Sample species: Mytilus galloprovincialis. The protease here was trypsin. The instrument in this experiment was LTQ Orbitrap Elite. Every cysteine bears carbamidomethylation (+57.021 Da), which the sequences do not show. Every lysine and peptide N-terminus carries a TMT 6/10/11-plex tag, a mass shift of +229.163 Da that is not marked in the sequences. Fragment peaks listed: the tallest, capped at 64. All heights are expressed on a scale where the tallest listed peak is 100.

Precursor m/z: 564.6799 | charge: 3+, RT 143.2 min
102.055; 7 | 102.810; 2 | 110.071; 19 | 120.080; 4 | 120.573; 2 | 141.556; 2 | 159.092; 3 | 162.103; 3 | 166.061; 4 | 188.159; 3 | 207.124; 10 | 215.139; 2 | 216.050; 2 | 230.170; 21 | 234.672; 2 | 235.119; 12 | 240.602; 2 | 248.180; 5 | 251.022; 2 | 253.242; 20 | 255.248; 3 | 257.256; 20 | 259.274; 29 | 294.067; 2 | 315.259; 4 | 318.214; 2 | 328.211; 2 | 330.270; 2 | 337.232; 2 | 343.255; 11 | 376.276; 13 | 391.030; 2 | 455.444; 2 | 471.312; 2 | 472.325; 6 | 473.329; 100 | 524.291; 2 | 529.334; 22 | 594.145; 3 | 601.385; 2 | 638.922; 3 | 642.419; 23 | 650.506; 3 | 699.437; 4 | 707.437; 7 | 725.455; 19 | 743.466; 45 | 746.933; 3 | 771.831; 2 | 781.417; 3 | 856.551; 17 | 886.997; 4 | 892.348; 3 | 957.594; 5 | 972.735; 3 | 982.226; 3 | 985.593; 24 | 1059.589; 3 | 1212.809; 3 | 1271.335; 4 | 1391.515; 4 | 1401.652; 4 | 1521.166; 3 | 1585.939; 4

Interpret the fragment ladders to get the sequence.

The precursor ion at m/z 564.6799 carries charge 3+, so its neutral mass is 1691.018 Da.

Start at 19.018 (water plus a proton) and follow the y series from the C-terminus:
y1 376.276: +357.258 = K(+229.16)
y2 473.329: +97.053 = P
y4 707.437: +234.108 = a gap, perhaps A + Y, or F + S, or H + P
From the last y ion up to MH+: 984.59 = a stretch of undetermined residues

b ladder, read from the N-terminal end, beginning with a proton (1.007):
b1 343.255: +342.248 = L/I with the terminal +229.16
b2 529.334: +186.079 = W
b3 642.419: +113.085 = L/I
b4 743.466: +101.047 = T
b5 856.551: +113.085 = L/I
b6 985.593: +129.042 = E

Combined: LWLTLE{234.108}PK. These steps give only the mass of each gap. Mass does not tell L from I, so L stands for either.

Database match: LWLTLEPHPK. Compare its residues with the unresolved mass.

234.108: PH, 234.112 by calculation
Calculated mass 1691.018 Da; observed 1691.018 Da.

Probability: 0.99
Peaks accounted for: 376.276 y1, 473.329 y2, 707.437 y4, 343.255 b1, 529.334 b2, 642.419 b3, 743.466 b4, 856.551 b5, 985.593 b6, 725.455 b4-H2O, 315.259 a1, 957.594 a6, 207.124 int(PH-CO), 215.139 int(LT), 235.119 int(PH), 102.055 immonium E, 110.071 immonium H, 159.092 immonium W, 230.170 cleaved tag